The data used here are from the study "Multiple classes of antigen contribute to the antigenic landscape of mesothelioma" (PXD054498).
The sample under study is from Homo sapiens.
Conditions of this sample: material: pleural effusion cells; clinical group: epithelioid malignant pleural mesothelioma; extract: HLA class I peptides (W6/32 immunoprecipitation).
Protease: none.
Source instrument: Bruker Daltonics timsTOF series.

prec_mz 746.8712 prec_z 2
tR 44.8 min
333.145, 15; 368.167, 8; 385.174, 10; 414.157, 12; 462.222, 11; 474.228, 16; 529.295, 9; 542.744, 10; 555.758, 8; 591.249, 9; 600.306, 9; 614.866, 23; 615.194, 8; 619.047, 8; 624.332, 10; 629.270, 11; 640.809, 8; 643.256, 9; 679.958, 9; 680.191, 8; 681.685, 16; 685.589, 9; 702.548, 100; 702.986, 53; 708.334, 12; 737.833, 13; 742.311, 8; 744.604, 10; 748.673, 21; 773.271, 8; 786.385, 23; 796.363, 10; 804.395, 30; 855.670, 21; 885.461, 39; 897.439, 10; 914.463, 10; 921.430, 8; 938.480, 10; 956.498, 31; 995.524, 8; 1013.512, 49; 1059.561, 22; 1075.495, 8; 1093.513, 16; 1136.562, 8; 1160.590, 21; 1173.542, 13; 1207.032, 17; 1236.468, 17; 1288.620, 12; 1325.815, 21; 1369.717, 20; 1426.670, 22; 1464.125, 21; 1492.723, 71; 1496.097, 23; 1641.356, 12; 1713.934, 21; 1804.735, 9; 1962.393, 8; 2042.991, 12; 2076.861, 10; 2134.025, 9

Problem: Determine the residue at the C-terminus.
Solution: Tryptophan, i.e. W.

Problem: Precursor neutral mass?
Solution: Evaluating 2 × (m/z − 1.00728) gives 1491.728 Da.

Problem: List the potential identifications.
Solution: NEIKDSVVAGFQW [0.99]

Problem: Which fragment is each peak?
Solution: {"333.145": "y2", "385.174": "b7-NH3²⁺", "591.249": "y5-NH3", "600.306": "b5", "786.385": "b7", "885.461": "b8", "938.480": "b9-H2O", "956.498": "b9", "995.524": "b10-H2O", "1013.512": "b10", "1136.562": "y10", "1160.590": "b11", "1288.620": "b12", "1492.723": "p"}

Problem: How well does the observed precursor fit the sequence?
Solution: Calculation gives m/z 746.8752, hence an error of -5.3 ppm.

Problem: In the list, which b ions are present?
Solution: b5, b7, b8, b9, b10, b11 and b12.

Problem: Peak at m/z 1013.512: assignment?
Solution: Ion b10 is the peak at m/z 1013.512: the first 10 residues (NEIKDSVVAG), charge 1+.